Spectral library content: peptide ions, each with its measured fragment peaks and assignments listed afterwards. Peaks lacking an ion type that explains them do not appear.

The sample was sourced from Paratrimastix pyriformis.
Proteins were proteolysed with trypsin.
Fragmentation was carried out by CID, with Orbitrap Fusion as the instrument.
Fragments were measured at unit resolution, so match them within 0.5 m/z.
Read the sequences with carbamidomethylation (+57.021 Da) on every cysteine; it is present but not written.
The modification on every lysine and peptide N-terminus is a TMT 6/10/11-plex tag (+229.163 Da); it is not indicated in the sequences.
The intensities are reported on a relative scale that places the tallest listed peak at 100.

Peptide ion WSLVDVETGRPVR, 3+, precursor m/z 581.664
175.23:6% "y1"
343.33:20% "y6^2"
371.24:7% "y3"
457.23:100% "y8^2"
503.31:5% "b2"
527.48:9% "y4"
567.46:8% "y5-NH3"
575.75:13% "precursor-H2O^3"
616.45:8% "b3"
686.93:9% "b10^2"
715.51:6% "b4"
785.00:24% "b12^2"
830.59:71% "b5"
1058.81:7% "b7"
Probability: 0.99

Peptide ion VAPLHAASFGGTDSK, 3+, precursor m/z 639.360
301.35:42% "a1"
329.35:100% "b1"
374.40:55% "b5^2"
376.29:26% "y1"
410.00:72% "b6^2"
445.54:89% "b7^2"
463.28:40% "y2"
479.98:73% "b8-H2O^2"
489.03:60% "b8^2"
553.39:67% "b9-H2O^2"
578.31:21% "y3"
582.10:20% "b10-H2O^2"
591.32:45% "b10^2"
610.42:33% "b4"
619.59:35% "b11^2"
633.50:37% "precursor-H2O^3"
670.12:20% "b12^2"
736.36:35% "y5"
793.43:70% "y6"
940.50:19% "y7"
1027.55:23% "y8"
Probability: 0.99